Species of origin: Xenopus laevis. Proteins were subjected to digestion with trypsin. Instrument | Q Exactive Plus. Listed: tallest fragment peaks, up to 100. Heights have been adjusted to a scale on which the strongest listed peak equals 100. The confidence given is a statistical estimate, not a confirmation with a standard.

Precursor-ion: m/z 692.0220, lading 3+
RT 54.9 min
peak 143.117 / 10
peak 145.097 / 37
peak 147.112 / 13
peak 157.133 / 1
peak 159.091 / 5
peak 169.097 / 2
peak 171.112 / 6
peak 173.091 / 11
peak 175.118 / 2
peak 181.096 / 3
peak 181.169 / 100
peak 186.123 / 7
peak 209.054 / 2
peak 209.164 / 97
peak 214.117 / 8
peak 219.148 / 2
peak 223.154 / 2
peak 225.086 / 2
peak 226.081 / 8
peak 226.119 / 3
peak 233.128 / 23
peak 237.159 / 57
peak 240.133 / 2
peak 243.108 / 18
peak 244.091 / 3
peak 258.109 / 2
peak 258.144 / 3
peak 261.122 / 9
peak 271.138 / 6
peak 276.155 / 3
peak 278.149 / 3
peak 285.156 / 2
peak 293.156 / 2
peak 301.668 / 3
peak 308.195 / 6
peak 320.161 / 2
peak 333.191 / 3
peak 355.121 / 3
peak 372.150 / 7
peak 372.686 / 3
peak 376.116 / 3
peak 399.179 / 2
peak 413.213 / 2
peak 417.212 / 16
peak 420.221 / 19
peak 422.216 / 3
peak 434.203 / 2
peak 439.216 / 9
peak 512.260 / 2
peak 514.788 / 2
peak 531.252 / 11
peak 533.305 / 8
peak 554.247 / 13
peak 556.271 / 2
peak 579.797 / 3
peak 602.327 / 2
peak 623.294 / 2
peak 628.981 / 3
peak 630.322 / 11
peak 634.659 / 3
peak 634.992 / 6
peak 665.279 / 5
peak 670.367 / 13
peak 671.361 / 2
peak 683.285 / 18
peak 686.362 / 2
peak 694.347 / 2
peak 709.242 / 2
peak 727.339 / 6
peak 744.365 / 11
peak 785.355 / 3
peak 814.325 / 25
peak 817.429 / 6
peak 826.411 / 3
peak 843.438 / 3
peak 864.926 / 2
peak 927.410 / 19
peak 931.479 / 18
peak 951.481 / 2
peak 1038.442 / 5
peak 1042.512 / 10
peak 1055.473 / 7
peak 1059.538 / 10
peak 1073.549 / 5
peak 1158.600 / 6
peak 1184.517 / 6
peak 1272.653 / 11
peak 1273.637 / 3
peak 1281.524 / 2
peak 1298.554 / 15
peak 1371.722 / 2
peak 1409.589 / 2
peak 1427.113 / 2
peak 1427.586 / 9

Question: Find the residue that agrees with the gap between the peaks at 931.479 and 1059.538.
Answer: For a gap of 128.059, the match is glutamine (Q), with residue mass 128.059.

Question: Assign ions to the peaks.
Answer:
* 147.112 = y1 +K
* 333.191 = y2 +W
* 420.221 = y3 +S
* 533.305 = y4 +I
* 670.367 = y5 +H
* 817.429 = y6 +F
* 931.479 = y7 +N
* 1059.538 = y8 +Q
* 1158.600 = y9 +V
* 579.797 = y9^2
* 1272.653 = y10 +N
* 1371.722 = y11 +V
* 686.362 = y11^2
* 951.481 = y15^2
* 634.659 = y15^3
* 173.091 = b2 +TA
* 1042.512 = y8-17
* 694.347 = b12-17^2
* 145.097 = a2
* 399.179 = int. NFH
* 512.260 = int. NFHI
* 159.091 = Imm-W
* 634.992 = y15^3 13C

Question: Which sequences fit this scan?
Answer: TAPYRNVNVQNFHISWK
Match confidence: highly likely, 90%